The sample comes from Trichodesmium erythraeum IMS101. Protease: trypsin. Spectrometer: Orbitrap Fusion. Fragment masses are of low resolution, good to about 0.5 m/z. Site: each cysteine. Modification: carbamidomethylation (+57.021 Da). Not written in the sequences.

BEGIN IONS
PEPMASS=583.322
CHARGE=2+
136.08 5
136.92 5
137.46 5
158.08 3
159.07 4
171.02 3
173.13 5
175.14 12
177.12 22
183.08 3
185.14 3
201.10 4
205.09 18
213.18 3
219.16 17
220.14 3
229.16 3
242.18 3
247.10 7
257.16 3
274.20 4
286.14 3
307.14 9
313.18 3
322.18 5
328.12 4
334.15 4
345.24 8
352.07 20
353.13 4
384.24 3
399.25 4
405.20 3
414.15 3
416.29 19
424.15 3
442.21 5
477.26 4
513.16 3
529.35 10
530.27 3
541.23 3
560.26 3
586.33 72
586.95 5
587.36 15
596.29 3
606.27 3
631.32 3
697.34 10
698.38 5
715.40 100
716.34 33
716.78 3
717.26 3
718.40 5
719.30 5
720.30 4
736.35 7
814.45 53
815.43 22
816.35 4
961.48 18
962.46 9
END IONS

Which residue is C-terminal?
R, that is, arginine.

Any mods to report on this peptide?
Modifications to report: none.

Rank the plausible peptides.
1. GFFVEGLAAVR (prob. 99%)

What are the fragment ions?
y1-NH3 (158.08); y1 (175.14); a2 (177.12); b2 (205.09); y2-NH3 (257.16); y2 (274.20); b3-H2O (334.15); y3 (345.24); b3 (352.07); b3 iso1 (353.13); y4 (416.29); y5 (529.35); y5 iso1 (530.27); y6 (586.33); y7-H2O (697.34); y7 (715.40); y7 iso1 (716.34); y8 (814.45); y8 iso1 (815.43); y9 (961.48); y9 iso1 (962.46)

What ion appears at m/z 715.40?
mz=715.40; ion=y7; description=the last 7 residues (EGLAAVR), charge 1+

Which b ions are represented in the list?
b2 and b3.